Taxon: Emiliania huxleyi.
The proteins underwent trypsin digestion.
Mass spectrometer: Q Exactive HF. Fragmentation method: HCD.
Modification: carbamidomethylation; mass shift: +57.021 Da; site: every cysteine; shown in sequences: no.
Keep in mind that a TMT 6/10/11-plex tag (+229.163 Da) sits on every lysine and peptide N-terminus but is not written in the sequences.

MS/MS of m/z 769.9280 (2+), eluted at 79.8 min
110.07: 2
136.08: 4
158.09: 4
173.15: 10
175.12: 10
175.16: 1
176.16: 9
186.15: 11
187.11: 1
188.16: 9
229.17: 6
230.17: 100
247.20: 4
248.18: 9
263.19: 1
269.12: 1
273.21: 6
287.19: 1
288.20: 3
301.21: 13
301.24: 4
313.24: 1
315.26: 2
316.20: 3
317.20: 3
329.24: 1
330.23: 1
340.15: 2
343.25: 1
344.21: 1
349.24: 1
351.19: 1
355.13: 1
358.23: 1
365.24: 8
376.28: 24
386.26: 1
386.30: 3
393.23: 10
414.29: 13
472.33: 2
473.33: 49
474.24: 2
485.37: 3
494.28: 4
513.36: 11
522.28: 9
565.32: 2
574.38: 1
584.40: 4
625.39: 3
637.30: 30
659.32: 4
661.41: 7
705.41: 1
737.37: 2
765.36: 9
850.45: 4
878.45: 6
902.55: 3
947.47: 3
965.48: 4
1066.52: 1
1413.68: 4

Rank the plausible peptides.
YEDQLSTPK
Conf.: 0.99
Close rivals: none found

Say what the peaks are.
376.28  y_1
473.33  y_2
574.38  y_3
661.41  y_4
902.55  y_6
393.23  b_1
522.28  b_2
637.30  b_3
765.36  b_4
878.45  b_5
965.48  b_6
1066.52  b_7
947.47  b_6-H2O
365.24  a_1
494.28  a_2
737.37  a_4
850.45  a_5
136.08  imm(Y)
230.17  intact tag

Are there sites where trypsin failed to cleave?
Zero.

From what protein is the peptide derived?
Uncharacterized protein (EHUX00137_LOCUS22224, A0A7S3WGX2), residues 107 to 115 (other genes whose proteins hold it: 2).

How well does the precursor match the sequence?
Computed m/z 769.9270, giving +1.3 ppm error.

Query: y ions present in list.
y1, y2, y3, y4 and y6.